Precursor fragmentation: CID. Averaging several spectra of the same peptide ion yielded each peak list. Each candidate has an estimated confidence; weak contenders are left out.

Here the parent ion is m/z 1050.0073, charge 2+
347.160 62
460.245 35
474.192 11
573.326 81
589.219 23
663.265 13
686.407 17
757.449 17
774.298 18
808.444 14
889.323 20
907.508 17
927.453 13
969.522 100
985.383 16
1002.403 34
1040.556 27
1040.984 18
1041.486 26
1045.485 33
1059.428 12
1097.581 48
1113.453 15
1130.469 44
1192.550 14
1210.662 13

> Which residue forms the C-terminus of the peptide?
R, that is, arginine.

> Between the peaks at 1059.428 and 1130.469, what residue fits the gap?
The spacing comes out at 71.041. That corresponds to alanine (A), residue mass 71.037.

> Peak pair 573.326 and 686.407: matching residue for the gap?
Peak-to-peak difference 113.081; matches leucine or isoleucine (L/I), residue mass 113.084.

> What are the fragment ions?
347.160 [y3 +N[Deamidated]GR] | 460.245 [y4 +I] | 573.326 [y5 +L] | 686.407 [y6 +I] | 757.449 [y7 +A] | 969.522 [y9 +PD] | 1040.556 [y10 +A] | 1097.581 [y11 +G] | 1210.662 [y12 +L] | 927.453 [y18^2+] | 474.192 [b4] | 589.219 [b5 +D] | 774.298 [b7 +GQ] | 889.323 [b8 +D] | 1002.403 [b9 +L] | 1059.428 [b10 +G] | 1130.469 [b11 +A] | 985.383 [b9-NH3] | 1113.453 [b11-NH3] | 1040.984 [prec-H2O^2+] | 1041.486 [prec-NH3^2+]

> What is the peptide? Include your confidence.
- NMLDDGQDLGAPDAILIN[Deamidated]GR, confident

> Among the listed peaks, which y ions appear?
y3, y4, y5, y6, y7, y9, y10, y11, y12 and y18.

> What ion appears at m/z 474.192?
m/z 474.192 is labelled b4, which refers to the first 4 residues (NMLD), charge 1+.

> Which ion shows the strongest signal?
That's y9 at m/z 969.522, in other words the last 9 residues (PDAILINGR), charge 1+.

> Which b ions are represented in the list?
b4, b5, b7, b8, b9, b10 and b11.